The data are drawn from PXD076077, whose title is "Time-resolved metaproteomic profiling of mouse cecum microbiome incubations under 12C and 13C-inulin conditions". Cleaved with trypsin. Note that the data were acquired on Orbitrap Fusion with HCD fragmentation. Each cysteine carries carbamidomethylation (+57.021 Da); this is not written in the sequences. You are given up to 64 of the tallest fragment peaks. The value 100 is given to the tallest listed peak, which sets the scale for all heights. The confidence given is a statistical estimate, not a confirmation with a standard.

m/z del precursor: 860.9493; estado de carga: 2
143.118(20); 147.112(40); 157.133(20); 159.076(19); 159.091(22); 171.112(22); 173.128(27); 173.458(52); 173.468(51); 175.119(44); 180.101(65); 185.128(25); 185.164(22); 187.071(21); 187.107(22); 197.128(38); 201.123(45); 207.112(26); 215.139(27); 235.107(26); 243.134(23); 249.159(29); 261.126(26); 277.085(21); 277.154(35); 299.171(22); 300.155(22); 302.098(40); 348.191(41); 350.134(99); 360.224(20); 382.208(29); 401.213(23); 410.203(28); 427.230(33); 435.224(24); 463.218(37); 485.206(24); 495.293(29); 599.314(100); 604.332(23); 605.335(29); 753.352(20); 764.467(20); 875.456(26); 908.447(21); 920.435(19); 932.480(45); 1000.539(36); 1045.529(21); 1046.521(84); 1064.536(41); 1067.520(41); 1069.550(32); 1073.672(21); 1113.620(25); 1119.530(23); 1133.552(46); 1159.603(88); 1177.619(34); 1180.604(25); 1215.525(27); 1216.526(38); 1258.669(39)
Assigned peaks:
mz,ion
175.12,y1 +R
875.46,y9
932.48,y10 +G
1046.52,y11 +N
1159.60,y12 +L
1258.67,y13 +V
235.11,b2 +AY
350.13,b3 +D
463.22,b4 +I
401.21,y4-NH3
207.11,a2
435.22,a4
300.16,internal EIG
Proposed sequence: AYDIVLNGTEIGGGSVR (0.50) / AYDIVLNGTELGGGSVR (0.50)
These differ only by I and L, which have the same mass.
Precursor neutral mass: 1719.884 Da